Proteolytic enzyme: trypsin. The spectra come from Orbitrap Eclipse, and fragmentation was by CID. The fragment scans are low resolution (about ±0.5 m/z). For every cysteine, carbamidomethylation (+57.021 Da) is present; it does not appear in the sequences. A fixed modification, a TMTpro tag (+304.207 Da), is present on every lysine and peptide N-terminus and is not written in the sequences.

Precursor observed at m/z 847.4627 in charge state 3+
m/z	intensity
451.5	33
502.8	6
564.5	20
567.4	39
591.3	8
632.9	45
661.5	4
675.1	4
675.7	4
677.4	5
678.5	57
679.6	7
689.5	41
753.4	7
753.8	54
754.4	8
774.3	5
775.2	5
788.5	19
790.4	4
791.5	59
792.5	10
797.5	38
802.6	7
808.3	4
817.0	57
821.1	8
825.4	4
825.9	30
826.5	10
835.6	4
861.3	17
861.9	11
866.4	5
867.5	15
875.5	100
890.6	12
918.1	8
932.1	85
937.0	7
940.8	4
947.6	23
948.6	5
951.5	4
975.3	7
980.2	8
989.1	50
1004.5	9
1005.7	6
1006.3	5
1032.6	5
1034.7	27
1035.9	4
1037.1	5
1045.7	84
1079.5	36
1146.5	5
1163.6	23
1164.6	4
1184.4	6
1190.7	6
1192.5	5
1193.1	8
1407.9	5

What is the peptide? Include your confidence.
GNDLYHEMIESGVINLK (99%)

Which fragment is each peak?
y1+ 451.5
b6++ 502.8
y2+ 564.5
b7++ 567.4
b3+ 591.3
b8++ 632.9
y3-NH3+ 661.5
y3+ 678.5
y3+ isotope 679.6
b9++ 689.5
b10++ 753.8
b11-H2O++ 788.5
y4+ 791.5
y4+ isotope 792.5
b11++ 797.5
b12-H2O++ 817.0
b12++ 825.9
b5+ 867.5
b13++ 875.5
y5+ 890.6
b14++ 932.1
y6+ 947.6
y6+ isotope 948.6
b15-H2O++ 980.2
b15++ 989.1
b6+ 1004.5
y7+ 1034.7
y7+ isotope 1035.9
b16++ 1045.7
y8+ 1163.6
y8+ isotope 1164.6
y10+ 1407.9

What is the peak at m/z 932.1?
m/z 932.1: b14++, the first 14 residues (GNDLYHEMIESGVI), charge 2+.